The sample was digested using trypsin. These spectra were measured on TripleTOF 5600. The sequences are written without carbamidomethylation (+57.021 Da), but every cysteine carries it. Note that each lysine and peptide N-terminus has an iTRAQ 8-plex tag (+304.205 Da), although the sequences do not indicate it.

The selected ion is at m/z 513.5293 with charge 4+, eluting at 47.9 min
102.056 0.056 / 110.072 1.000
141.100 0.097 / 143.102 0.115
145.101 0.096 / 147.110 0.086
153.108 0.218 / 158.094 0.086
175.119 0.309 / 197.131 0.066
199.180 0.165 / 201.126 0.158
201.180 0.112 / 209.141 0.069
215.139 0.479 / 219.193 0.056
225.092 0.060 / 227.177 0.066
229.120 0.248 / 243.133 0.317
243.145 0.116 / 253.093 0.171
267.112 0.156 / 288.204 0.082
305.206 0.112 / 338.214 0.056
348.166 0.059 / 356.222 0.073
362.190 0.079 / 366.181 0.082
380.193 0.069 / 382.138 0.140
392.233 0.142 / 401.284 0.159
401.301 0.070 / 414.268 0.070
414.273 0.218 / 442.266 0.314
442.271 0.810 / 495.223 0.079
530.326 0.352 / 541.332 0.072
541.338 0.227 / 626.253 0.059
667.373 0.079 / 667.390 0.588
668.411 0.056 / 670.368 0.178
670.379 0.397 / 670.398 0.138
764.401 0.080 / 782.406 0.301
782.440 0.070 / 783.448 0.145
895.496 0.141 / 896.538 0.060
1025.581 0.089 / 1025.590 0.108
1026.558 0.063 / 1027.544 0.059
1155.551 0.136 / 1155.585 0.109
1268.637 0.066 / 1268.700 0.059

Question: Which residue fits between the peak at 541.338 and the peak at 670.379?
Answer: The residue matching the gap of 129.041 is glutamate (E), residue mass 129.043.

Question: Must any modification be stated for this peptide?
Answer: No modifications to list.

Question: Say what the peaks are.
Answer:
- imm H, 110.072
- y1-NH3, 158.094
- y1, 175.119
- internal II-CO, 199.180
- internal EI-CO, 215.139
- internal II, 227.177
- internal EI, 243.133
- internal DH, 253.093
- y2, 288.204
- internal HEL, 380.193
- b4++, 392.233
- y3, 401.284
- a1, 414.273
- b1, 442.271
- y4, 530.326
- b2, 541.338
- y5, 667.390
- b3, 670.379
- y6-H2O, 764.401
- y6, 782.406
- y7, 895.496
- b5, 896.538
- b6, 1025.590
- y8, 1026.558
- y9, 1155.585

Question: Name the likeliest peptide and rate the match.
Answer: HVEIIEMIDHELIR (0.99)

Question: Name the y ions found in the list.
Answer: y1, y2, y3, y4, y5, y6, y7, y8 and y9.

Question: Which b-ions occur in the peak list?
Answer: b1, b2, b3, b4, b5 and b6.

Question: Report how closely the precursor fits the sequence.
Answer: The calculated m/z equals 513.5370; accordingly, the error equals -14.9 ppm.

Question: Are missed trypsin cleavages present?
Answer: Zero.